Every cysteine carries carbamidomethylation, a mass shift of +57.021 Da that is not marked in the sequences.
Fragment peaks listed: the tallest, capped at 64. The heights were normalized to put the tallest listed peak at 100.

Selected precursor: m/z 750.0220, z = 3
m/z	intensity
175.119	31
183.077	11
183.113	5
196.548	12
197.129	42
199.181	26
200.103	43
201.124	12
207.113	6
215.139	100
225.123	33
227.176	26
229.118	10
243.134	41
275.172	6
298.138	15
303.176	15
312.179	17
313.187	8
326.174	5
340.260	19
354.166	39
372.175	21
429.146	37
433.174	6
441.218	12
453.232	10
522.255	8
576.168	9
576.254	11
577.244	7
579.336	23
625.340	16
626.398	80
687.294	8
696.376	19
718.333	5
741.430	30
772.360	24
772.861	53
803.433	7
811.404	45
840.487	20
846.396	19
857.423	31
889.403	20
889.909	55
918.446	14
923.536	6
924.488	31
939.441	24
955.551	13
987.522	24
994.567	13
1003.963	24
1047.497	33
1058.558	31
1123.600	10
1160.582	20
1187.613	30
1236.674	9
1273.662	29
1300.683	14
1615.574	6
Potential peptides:
- EIEVSFPSASQTDYDFTRR (90%)
Formula: C98H146N26O35; Theoretical neutral mass: 2247.0444 Da; Matched intensity: 28%; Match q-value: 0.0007; Organism: Sordaria macrospora; Precursor neutral mass: 2247.044 Da
Peak labels: {"y(1)": 175.119, "y(4)": 579.336, "y(6)": 857.423, "y(13)^2+": 772.360, "y(15)^2+": 889.403, "b(2)": 243.134, "b(3)": 372.175, "b(10)": 1047.497, "b(2)-18": 225.123, "b(3)-18": 354.166, "b(4)-18": 453.232, "a(2)": 215.139}

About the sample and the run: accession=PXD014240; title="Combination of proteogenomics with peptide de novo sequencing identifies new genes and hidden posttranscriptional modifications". Sample from Sordaria macrospora. Digestion enzyme: trypsin.